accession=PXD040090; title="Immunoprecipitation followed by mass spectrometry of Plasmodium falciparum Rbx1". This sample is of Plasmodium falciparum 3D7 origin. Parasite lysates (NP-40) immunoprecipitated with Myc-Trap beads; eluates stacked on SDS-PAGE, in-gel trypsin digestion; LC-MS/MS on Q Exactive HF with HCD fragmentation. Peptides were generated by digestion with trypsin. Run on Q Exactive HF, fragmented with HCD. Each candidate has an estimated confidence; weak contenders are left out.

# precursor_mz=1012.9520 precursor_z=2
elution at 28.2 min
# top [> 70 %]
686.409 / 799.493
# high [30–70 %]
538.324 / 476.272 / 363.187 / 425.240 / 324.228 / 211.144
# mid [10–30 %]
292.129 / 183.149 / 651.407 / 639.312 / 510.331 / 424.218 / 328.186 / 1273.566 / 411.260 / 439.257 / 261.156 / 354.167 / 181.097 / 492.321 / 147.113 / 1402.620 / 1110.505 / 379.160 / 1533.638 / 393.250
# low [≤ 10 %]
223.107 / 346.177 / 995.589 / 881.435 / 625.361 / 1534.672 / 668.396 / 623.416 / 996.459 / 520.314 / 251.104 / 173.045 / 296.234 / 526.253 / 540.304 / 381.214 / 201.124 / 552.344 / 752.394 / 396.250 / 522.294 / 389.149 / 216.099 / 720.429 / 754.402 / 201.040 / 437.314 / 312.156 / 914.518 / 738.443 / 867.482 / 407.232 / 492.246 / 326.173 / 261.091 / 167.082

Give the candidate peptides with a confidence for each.
LSYQMEYNDELSQYNK
Reliability: secure

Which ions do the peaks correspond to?
147.113	y1
261.156	y2
424.218	y3
639.312	y5
752.394	y6
881.435	y7
996.459	y8
1110.505	y9
1273.566	y10
1402.620	y11
1533.638	y12
201.124	b2
492.246	b4
346.177	b3-18

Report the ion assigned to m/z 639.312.
The ion observed at m/z 639.312 is y5. It represents the last 5 residues (SQYNK), charge 1+.

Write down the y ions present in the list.
y1, y2, y3, y5, y6, y7, y8, y9, y10, y11 and y12.

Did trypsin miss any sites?
None.